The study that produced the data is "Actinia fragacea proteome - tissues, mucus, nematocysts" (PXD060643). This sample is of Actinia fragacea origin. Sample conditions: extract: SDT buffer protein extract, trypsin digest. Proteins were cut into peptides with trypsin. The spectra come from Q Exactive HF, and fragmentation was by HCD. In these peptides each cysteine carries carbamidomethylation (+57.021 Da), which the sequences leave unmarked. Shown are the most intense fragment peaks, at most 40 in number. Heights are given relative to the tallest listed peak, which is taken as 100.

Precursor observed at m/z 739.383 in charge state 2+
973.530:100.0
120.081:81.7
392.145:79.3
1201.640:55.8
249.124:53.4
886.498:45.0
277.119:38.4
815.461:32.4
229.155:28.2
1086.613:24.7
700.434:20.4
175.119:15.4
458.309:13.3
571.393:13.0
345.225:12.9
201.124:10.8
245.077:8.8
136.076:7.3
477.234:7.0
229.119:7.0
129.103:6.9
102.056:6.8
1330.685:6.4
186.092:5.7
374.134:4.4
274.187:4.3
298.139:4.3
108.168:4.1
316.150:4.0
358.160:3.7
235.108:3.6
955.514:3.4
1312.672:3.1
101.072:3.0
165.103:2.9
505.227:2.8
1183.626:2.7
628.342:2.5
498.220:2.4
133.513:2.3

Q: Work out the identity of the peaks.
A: y1 (175.12); y2 (274.19); y3 (345.23); y4 (458.31); y5 (571.39); y6 (700.43); y7 (815.46); y8 (886.50); y9 (973.53); y10 (1086.61); y11 (1201.64); y12 (1330.69); b2 (277.12); b3 (392.15); b4 (505.23); y9-18 (955.51); y11-18 (1183.63); y12-18 (1312.67); b3-18 (374.13); a2 (249.12); a4 (477.23); internal LS (201.12); internal DL (229.12); internal ED (245.08); internal DLS-18 (298.14); internal DLS (316.15); internal EDL (358.16); immonium E (102.06); immonium F (120.08)

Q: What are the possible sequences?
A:
1) FEDLSADEILAVR: 99%

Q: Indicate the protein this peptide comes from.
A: Amine oxidase (LOC116308551, A0A6P8J5B0, Actinia tenebrosa), residues 86 to 98.

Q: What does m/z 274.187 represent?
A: m/z 274.187 represents y2, namely the last 2 residues (VR), charge 1+.

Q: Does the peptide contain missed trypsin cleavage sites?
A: Count: 0.

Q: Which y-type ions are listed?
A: y1, y2, y3, y4, y5, y6, y7, y8, y9, y10, y11 and y12.